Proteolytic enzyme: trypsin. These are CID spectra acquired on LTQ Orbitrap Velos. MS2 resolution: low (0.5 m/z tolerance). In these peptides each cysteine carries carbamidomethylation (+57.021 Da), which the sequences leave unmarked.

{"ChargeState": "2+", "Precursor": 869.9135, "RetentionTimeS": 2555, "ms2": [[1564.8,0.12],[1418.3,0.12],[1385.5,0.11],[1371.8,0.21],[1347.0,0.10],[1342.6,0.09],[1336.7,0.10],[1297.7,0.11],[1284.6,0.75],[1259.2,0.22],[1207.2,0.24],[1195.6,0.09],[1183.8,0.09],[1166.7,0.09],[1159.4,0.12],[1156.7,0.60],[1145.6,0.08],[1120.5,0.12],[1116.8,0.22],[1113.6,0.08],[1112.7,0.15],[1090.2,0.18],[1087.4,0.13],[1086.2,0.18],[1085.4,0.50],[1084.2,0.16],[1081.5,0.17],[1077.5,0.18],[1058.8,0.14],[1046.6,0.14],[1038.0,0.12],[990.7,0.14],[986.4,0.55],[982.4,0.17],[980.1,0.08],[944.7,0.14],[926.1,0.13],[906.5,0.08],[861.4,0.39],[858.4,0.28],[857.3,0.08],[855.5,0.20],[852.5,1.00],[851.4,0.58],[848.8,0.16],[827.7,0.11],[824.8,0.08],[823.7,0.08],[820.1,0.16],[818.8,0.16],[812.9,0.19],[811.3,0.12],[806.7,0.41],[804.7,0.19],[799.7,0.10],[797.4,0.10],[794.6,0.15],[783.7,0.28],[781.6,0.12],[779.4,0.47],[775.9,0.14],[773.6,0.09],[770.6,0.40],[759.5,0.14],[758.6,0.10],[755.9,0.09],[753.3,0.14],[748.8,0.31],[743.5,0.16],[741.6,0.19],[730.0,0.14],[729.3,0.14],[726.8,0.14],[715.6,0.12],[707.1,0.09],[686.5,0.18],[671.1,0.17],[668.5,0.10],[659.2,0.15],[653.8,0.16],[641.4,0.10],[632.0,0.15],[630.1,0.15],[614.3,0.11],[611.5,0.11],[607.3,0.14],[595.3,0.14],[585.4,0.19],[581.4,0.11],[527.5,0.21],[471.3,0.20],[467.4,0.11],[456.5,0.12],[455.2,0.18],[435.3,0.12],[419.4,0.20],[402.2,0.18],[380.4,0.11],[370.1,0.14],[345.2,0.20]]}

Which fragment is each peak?
455.2 y3 +SWY
753.3 y6 +VAQ
419.4 b3 +FDR
630.1 b6 +PGG
759.5 b7 +E
858.4 b8 +V
986.4 b9 +Q
1085.4 b10 +V
1156.7 b11 +A
1284.6 b12 +Q
1371.8 b13 +S
779.4 b14++ +W
402.2 b3-NH3
861.4 parent-H2O++
1086.2 b10 iso1

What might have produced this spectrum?
FDRPGGEVQVAQSWY (prob. 99%)

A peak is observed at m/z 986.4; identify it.
Identity of m/z 986.4: b9 - the first 9 residues (FDRPGGEVQ), charge 1+.

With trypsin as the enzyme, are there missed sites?
Missed sites: 0.

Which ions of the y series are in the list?
y3 and y6.